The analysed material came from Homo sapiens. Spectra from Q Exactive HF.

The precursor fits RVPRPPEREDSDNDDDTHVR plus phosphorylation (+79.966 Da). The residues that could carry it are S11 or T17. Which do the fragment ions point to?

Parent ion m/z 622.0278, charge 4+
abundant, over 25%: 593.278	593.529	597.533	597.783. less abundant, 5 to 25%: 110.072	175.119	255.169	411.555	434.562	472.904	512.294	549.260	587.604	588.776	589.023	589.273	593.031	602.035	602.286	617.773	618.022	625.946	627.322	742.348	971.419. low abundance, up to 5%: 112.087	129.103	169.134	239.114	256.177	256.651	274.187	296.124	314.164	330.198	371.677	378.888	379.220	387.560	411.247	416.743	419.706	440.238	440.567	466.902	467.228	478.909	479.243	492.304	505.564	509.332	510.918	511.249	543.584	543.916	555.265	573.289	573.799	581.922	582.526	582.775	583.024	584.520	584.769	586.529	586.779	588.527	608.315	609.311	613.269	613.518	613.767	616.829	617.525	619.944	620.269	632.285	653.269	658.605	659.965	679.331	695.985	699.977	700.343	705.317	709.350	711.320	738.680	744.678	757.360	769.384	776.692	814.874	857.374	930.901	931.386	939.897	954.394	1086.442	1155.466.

The site of modification is S11; the peptide is RVPRPPEREDS(ph)DNDDDTHVR. y4 at 512.294, y6 at 742.348 and y8 at 971.419: consistent with S11, not with T17.

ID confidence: 99%
Fragment ions: 597.783: p-H3PO4++++ 13C | 597.533: p-H3PO4++++ | 411.555: b10+++ | 512.294: y4 | 175.119: y1 | 255.169: b4++ | 618.022: p-NH3++++ 13C | 971.419: y8 | 742.348: y6 | 627.322: y5 | 617.773: p-NH3++++ | 110.072: immonium H | 1155.466: y10-H3PO4 | 857.374: y7 | 411.247: y3 | 939.897: y16-H3PO4++ | 274.187: y2 | 617.525: p-H2O++++ | 581.922: b14+++ | 1086.442: y9 | 608.315: b10-NH3++ | 505.564: b12+++ | 256.651: y4++ | 658.605: b16+++ | 616.829: b10++ | 256.177: b2 | 492.304: b4-NH3 | 239.114: internal TH | 112.087: immonium R-NH3 | 330.198: b8+++ | 954.394: y8-NH3 | 314.164: y5++ | 416.743: b7++ | 371.677: y6++ | 509.332: b4 | 609.311: y5-H2O